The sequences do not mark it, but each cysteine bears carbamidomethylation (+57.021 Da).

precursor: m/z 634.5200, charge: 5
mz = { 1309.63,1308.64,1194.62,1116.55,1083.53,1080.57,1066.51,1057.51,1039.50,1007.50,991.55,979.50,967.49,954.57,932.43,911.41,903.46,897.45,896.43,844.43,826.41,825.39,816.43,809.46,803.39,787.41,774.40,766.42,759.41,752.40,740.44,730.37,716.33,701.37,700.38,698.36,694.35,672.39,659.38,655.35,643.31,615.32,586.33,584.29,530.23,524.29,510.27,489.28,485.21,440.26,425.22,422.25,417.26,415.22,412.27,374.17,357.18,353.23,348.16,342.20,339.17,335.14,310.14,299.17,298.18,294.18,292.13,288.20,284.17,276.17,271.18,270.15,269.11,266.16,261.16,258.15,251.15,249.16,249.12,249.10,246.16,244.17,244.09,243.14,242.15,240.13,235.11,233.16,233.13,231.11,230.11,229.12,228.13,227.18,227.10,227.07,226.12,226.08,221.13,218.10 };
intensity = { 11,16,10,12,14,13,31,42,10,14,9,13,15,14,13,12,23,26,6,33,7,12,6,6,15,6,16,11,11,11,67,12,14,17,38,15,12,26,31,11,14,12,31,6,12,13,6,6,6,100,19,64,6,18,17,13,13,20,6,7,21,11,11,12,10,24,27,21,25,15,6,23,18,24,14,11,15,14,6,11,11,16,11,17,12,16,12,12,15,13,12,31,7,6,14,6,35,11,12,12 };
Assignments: 284.17 y2, 415.22 y3, 730.37 y6, 1057.51 y9, 353.23 b3, 440.26 b4, 700.38 b6, 787.41 b7, 844.43 b8, 1007.50 b9, 266.16 y2-H2O, 357.18 y6-NH3++, 1039.50 y9-H2O, 584.29 y10-H2O++, 422.25 b4-H2O, 826.41 b8-H2O, 412.27 a4, 672.39 a6, 816.43 a8, 979.50 a9, 299.17 internal GQL, 335.14 internal GYN, 348.16 internal SPY, 530.23 internal PTEMA, 643.31 internal PTEMAL
Top hit: RPVSPYSGYNGQLLTSVYQPTEMALMHK isolated at M+1
Chance of being right: 0.80
Alternative assignments: RPVSPYSGYN[Deamidated]GQLLTSVYQPTEMALMHK 0.05

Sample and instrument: Derived from Homo sapiens. Conditions of this sample: material: urinary exosomes. Proteins were digested with trypsin. Peptide fragmentation: HCD.